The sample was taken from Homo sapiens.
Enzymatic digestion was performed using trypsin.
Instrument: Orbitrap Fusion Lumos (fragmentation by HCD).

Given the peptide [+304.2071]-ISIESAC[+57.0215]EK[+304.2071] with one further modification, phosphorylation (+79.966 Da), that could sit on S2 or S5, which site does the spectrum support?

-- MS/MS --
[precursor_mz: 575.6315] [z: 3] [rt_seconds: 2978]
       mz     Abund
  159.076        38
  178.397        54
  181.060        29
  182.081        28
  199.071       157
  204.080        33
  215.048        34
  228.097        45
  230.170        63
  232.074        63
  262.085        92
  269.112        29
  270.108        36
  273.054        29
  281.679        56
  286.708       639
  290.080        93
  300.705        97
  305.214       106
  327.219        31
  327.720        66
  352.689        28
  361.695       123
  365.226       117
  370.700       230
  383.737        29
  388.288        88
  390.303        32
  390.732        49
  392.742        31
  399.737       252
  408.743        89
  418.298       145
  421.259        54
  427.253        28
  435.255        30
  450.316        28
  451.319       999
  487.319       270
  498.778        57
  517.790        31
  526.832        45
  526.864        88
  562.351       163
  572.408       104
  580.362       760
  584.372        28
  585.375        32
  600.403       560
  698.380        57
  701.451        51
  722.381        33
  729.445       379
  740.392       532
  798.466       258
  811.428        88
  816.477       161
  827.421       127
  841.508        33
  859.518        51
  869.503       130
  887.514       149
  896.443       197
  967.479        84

What is seen for b3 at 698.380 and b4 at 827.421 fits S2 and does not fit S5. S2 bears the modification, and the peptide is [+304.2071]-IS[+79.9663]IESAC[+57.0215]EK[+304.2071].

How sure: firm, 99%
Assigned peaks: 451.319 y1, 580.362 y2, 740.392 y3, 370.700 y3++, 811.428 y4, 418.298 b1, 698.380 b3, 827.421 b4, 562.351 y2-H2O, 281.679 y2-H2O++, 722.381 y3-H2O, 361.695 y3-H2O++, 487.319 b2-H3PO4, 600.403 b3-H3PO4, 729.445 b4-H3PO4, 816.477 b5-H3PO4, 896.443 b5-H2O, 887.514 b6-H3PO4, 967.479 b6-H2O, 390.303 a1, 159.076 SA internal, 204.080 AC[+57.0215]-CO internal, 232.074 AC[+57.0215] internal, 262.085 C[+57.0215]E-CO internal, 290.080 C[+57.0215]E internal, 305.214 cleaved tag